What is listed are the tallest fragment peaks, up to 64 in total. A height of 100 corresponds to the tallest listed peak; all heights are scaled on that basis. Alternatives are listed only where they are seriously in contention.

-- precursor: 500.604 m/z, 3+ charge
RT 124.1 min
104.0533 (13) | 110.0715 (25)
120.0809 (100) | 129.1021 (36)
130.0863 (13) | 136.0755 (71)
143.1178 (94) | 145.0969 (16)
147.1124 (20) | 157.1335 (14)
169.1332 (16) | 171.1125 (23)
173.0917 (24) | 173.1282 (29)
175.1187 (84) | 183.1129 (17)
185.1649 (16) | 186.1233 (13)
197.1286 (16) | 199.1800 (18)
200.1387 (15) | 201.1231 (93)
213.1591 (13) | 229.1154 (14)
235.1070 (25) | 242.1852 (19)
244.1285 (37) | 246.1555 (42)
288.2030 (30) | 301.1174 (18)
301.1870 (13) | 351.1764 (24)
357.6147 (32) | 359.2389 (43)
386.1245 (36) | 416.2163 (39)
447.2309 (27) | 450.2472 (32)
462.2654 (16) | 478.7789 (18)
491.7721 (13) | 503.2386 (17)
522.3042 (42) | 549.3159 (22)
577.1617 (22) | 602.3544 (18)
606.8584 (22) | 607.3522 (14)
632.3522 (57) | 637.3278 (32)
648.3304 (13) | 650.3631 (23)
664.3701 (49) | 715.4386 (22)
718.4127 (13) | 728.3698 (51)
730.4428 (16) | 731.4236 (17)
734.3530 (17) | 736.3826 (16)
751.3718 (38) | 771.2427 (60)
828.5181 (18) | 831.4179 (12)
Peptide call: (cam)-GVHVVTVNDYLAR
Confidence: 0.45
Lower-ranked matches: GVH(cam)VVTVNDYLAR (confidence 0.25); none of these (confidence 0.30)
Positional isomers that this scan does not fully resolve.
Measured neutral mass: 1498.790 Da
Annotation under the best match:
immonium H	110.0715
immonium Y	136.0755
y1	175.1187
a2	186.1233
y2	246.1555
b3	351.1764
y3	359.2389
b4	450.2472
y4	522.3042
b5	549.3159
b6-18	632.3522
y5	637.3278
b6	650.3631
b7-18	731.4236
y6-17	734.3530
y6	751.3718

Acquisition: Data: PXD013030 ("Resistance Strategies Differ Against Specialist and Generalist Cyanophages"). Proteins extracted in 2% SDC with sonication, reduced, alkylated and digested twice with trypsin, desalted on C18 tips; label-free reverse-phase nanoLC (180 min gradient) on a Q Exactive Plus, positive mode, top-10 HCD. Sample details: organism: Synechococcus; treatment: cyanophage infection. Proteolysis: trypsin. The experiment used HCD for fragmentation.